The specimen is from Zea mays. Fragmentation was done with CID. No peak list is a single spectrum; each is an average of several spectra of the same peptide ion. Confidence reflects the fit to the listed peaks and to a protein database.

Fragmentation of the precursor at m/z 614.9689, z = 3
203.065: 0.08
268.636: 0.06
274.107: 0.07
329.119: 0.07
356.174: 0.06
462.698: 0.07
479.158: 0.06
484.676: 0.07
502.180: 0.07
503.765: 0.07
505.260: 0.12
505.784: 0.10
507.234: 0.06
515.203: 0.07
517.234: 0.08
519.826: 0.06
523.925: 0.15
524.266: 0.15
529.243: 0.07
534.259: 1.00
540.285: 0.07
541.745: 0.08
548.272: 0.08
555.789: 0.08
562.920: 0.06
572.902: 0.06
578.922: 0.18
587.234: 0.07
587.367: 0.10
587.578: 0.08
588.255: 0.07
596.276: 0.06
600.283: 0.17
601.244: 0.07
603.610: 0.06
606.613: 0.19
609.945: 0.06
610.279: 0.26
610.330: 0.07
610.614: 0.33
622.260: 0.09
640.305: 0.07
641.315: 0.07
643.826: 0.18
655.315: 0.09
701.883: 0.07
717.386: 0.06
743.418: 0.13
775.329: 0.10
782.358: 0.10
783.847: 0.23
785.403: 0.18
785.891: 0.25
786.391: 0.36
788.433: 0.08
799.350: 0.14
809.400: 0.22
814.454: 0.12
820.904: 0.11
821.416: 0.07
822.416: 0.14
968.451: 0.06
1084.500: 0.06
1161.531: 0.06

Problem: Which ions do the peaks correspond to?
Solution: 203.065: b2, 274.107: b3, 517.234: y4-17, 523.925: y12^3+, 524.266: y12^3+ iso1, 534.259: y4, 541.745: b9^2+, 643.826: y10^2+, 655.315: b11^2+, 782.358: b7, 785.403: y12^2+, 785.891: y12^2+ iso1, 786.391: y12^2+ iso2, 809.400: internal-PWKPWN, 820.904: y13^2+, 821.416: y13^2+ iso1, 968.451: b8

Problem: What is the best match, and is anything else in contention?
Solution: SDAPWKPWNNIPFDR
Certainty: secure, 99%